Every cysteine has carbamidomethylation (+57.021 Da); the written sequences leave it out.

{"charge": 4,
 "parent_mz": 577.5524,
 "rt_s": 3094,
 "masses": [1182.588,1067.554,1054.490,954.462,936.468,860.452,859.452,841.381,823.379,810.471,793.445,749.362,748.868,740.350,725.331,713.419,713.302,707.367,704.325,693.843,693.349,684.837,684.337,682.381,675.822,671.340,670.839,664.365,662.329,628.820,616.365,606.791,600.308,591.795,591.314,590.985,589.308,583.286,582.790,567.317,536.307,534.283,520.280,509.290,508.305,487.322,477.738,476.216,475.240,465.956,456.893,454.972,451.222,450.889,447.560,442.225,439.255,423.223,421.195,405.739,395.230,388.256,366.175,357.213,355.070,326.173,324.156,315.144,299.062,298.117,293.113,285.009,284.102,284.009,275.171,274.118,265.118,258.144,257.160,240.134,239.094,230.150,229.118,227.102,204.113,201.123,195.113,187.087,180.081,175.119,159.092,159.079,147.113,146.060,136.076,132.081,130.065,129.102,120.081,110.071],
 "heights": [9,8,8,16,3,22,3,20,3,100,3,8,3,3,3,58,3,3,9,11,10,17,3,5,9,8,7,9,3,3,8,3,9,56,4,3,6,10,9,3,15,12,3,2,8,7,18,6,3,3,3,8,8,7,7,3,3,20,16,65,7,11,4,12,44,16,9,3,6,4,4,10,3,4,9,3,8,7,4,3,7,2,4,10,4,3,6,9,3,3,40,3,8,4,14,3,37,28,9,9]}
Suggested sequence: KTMDIDHILDWQPPEVIQK isolated at M+1
Confidence: 90%
Mods: none; Explained intensity: 68%; Protein: SEC14-like protein 3 (SEC14L3, Q9UDX4); Protein's organism: Homo sapiens; Measured neutral mass: 2306.180 Da (M+1 peak)
Assignments:
110.071 immonium H
129.102 y1-H2O
147.113 y1
159.092 immonium W
195.113 internal PP
201.123 internal DI-CO
227.102 internal PE
229.118 internal DI
230.150 b2
257.160 y2-H2O
258.144 y2-NH3
275.171 y2
315.144 internal WQ
324.156 internal PPE
326.173 internal PEV
357.213 y6²⁺
366.175 internal IDH
388.256 y3
405.739 y7²⁺
421.195 b7²⁺
423.223 internal PPEV
439.255 internal PEVI
456.893 b11³⁺
476.216 b4
477.738 b8²⁺
487.322 y4
534.283 b9²⁺
536.307 internal PPEVI
567.317 internal PEVIQ
582.790 b10-H2O²⁺
583.286 b10-NH3²⁺
589.308 b5
591.795 b10²⁺
616.365 y5
664.365 internal PPEVIQ
675.822 b11-H2O²⁺
684.837 b11²⁺
704.325 b6
713.419 y6
740.350 b12-NH3²⁺
748.868 b12²⁺
749.362 b12²⁺ M+1
793.445 y7-NH3
810.471 y7
823.379 b7-H2O
841.381 b7
859.452 y14²⁺
936.468 b8-H2O
954.462 b8
1067.554 b9
1182.588 b10

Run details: The material is from Homo sapiens. Enzymatic digestion was performed using trypsin. Precursor fragmentation: HCD.